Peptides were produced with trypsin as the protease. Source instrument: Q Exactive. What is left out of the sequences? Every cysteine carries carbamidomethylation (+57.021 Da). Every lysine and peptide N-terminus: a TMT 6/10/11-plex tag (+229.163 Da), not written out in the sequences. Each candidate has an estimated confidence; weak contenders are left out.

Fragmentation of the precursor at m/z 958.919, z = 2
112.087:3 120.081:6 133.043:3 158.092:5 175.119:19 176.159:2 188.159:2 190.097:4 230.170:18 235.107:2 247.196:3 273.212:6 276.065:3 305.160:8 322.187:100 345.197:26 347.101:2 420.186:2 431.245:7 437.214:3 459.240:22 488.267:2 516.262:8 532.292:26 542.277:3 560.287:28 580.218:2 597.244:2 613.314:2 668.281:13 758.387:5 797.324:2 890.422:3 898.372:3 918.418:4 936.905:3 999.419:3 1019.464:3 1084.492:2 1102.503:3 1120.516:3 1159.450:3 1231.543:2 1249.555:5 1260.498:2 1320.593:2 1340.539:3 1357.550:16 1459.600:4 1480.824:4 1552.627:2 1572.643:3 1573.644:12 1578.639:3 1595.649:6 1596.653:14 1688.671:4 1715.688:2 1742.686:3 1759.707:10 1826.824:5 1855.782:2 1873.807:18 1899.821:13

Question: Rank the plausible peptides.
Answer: DNTPTCTTEACDFR 0.99

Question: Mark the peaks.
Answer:
| m/z | ion |
|---|---|
| 175.12 | y1 +R |
| 322.19 | y2 +F |
| 437.21 | y3 +D |
| 597.24 | y4 +C |
| 668.28 | y5 +A |
| 797.32 | y6 +E |
| 898.37 | y7 +T |
| 999.42 | y8 +T |
| 1159.45 | y9 +C |
| 1260.50 | y10 +T |
| 1357.55 | y11 +P |
| 1572.64 | y13 +NT |
| 345.20 | b1 +D |
| 459.24 | b2 +N |
| 560.29 | b3 +T |
| 758.39 | b5 +PT |
| 918.42 | b6 +C |
| 1019.46 | b7 +T |
| 1120.52 | b8 +T |
| 1249.56 | b9 +E |
| 1320.59 | b10 +A |
| 1595.65 | b12 +CD |
| 158.09 | y1-NH3 |
| 305.16 | y2-NH3 |
| 420.19 | y3-NH3 |
| 542.28 | b3-H2O |
| 1102.50 | b8-H2O |
| 1231.54 | b9-H2O |
| 431.25 | a2 |
| 532.29 | a3 |
| 890.42 | a6 |
| 276.07 | int. CD |
| 347.10 | int. ACD |
| 112.09 | imm. R-NH3 |
| 120.08 | imm. F |
| 133.04 | imm. C(cam) |
| 230.17 | cleaved tag |